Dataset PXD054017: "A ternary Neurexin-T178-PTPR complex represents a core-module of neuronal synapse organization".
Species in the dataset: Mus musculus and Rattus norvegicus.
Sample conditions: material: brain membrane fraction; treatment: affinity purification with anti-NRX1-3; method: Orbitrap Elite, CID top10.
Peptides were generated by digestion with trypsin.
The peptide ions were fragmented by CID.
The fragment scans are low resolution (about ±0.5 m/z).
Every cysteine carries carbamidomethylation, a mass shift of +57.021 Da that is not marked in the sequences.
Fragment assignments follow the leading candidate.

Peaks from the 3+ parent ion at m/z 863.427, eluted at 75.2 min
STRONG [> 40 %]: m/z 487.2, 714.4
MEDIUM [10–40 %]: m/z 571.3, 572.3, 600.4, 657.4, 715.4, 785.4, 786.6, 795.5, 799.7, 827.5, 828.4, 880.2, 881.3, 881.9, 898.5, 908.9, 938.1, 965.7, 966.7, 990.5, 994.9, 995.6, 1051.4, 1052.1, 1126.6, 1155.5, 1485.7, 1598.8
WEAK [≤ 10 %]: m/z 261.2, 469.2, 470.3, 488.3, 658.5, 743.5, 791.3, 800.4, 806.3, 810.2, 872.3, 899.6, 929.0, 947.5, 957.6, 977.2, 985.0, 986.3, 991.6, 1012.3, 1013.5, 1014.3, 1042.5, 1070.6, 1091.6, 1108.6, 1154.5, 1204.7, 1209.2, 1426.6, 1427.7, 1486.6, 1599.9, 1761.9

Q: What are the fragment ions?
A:
  261.2 y2 +NK
  487.2 y4 +PE
  600.4 y5 +L
  657.4 y6 +G
  714.4 y7 +G
  827.5 y8 +L
  990.5 y9 +Y
  785.4 b8
  898.5 b9 +L
  1013.5 b10 +D
  1126.6 b11 +L
  1485.7 b14 +DDE
  743.5 b14++
  1598.8 b15 +L
  1761.9 b16 +Y
  881.3 b16++
  938.1 b17++ +L
  966.7 b18++ +G
  994.9 b19++ +G
  1051.4 b20++ +L
  470.3 y4-NH3
  1108.6 b11-H2O
  929.0 b17-H2O++
  957.6 b18-H2O++
  986.3 b19-H2O++
  1042.5 b20-H2O++
  1155.5 b22-H2O++
  488.3 y4 isotope
  658.5 y6 isotope
  715.4 y7 isotope
  828.4 y8 isotope
  899.6 b9 isotope
  991.6 y9 isotope
  1486.6 b14 isotope
  1599.9 b15 isotope

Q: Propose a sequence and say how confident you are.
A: TAPGESEILDLDDELYLGGLPENK (0.99)